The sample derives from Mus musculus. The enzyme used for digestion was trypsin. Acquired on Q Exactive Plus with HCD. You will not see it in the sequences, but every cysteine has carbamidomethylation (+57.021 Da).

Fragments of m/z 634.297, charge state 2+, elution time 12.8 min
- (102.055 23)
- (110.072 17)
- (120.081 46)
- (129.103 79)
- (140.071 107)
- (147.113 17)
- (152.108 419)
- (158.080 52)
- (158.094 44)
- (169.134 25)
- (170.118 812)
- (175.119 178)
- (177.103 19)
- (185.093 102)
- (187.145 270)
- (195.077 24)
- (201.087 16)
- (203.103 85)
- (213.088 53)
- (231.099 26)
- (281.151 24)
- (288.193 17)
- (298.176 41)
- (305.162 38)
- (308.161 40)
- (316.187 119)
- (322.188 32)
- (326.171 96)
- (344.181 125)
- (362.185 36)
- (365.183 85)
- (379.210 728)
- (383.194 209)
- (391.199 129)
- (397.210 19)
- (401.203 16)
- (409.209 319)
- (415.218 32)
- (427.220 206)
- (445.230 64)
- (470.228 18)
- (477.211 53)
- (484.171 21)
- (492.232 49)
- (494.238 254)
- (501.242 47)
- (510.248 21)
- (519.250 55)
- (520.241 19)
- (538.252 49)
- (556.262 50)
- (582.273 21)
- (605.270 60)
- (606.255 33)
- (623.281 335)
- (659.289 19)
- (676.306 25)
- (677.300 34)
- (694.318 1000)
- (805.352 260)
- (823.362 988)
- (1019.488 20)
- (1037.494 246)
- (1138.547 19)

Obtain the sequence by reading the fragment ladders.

The uncharged mass of the precursor at m/z 634.297 (2+) is 1266.579 Da.

y series, reading in from the C-terminus, initial value water plus a proton (19.018):
y1 175.119: +156.101 = R
y2 322.188: +147.069 = F
y3 379.210: +57.022 = G
y4 494.238: +115.028 = D
y5 623.281: +129.043 = E
y6 694.318: +71.037 = A
y7 823.362: +129.044 = E
y? 1037.494: +214.132 = possibly L/I + T (order not shown)
y? 1138.547: +101.053 = T
What is left from the last y ion to MH+: 129.04 = E

The b-ion series, read from the N-terminus, with a start of 1.007 (one proton):
b2 231.099: +230.092 = possibly E + T, or M + V (order not shown)
b? 445.230: +214.131 = possibly L/I + T (order not shown)

From these steps alone: ET[gap 214.131]EAEDGFR.

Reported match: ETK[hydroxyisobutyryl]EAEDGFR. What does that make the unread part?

Gap 214.131 -> K[hydroxyisobutyryl] (214.132)
The whole peptide comes to 1266.573 Da, against 1266.579 measured.

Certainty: fairly confident
Marked peaks:
a1: 102.055
imm F: 120.081
y1-NH3: 158.094
y1: 175.119
EA internal: 201.087
a2: 203.103
b2-H2O: 213.088
b2: 231.099
TK[hydroxyisobutyryl]-CO internal: 288.193
TK[hydroxyisobutyryl]-H2O internal: 298.176
y2-NH3: 305.162
TK[hydroxyisobutyryl] internal: 316.187
y2: 322.188
K[hydroxyisobutyryl]E-H2O internal: 326.171
K[hydroxyisobutyryl]E internal: 344.181
y3-NH3: 362.185
y3: 379.210
K[hydroxyisobutyryl]EA-H2O internal: 397.210
K[hydroxyisobutyryl]EA internal: 415.218
b3-H2O: 427.220
b3: 445.230
y4-NH3: 477.211
y4: 494.238
y8-H2O++: 510.248
y8++: 519.250
b4-H2O: 556.262
y5-H2O: 605.270
y5-NH3: 606.255
y5: 623.281
y6-H2O: 676.306
y6: 694.318
y7-H2O: 805.352
y7: 823.362
y8-H2O: 1019.488
y8: 1037.494
y9: 1138.547